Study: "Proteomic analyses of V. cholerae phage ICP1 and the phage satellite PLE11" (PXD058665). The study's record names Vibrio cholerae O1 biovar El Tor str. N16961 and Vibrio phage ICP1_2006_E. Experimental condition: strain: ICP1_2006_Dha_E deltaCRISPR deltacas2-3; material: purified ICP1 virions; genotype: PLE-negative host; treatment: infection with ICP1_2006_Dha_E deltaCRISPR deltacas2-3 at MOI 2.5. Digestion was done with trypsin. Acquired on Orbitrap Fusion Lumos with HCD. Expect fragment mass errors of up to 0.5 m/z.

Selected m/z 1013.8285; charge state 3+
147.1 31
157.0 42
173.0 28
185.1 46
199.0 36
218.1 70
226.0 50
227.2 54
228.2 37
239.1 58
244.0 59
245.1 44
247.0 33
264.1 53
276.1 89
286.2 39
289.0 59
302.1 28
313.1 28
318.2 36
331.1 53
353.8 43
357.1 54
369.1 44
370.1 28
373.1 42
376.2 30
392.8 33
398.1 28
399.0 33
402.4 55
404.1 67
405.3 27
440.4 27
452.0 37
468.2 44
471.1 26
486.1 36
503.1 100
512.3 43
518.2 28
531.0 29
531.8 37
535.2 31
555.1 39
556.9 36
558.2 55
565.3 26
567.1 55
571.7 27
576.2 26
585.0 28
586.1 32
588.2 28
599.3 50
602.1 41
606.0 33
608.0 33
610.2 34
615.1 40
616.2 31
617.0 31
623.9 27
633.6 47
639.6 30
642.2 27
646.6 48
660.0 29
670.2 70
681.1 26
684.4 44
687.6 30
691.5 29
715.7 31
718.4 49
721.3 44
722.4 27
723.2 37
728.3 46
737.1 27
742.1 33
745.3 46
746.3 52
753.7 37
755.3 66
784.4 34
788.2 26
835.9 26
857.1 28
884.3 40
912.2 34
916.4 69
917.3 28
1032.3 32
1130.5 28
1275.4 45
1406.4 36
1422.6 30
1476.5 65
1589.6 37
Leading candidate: DC[Carbamidomethyl]QYTALLEDKILAEDEDGNEITALAK as its M+1 isotope
Reliability: 60%
Next best: DC[Carbamidomethyl]QYTALLEDKILAEDEDGN[Deamidated]EITALAK - 25%
Precursor neutral mass: 3038.464 Da (M+1 peak)
Assignments (top candidate): y_1 147.1 | y_2 218.1 | b_2 276.1 | y_3-H2O 313.1 | y_3 331.1 | a_3 376.2 | y_4 402.4 | b_3 404.1 | y_5 503.1 | b_4 567.1 | y_7 745.3 | y_9 916.4 | y_9 isotope 917.3 | y_12 1275.4 | a_12 1422.6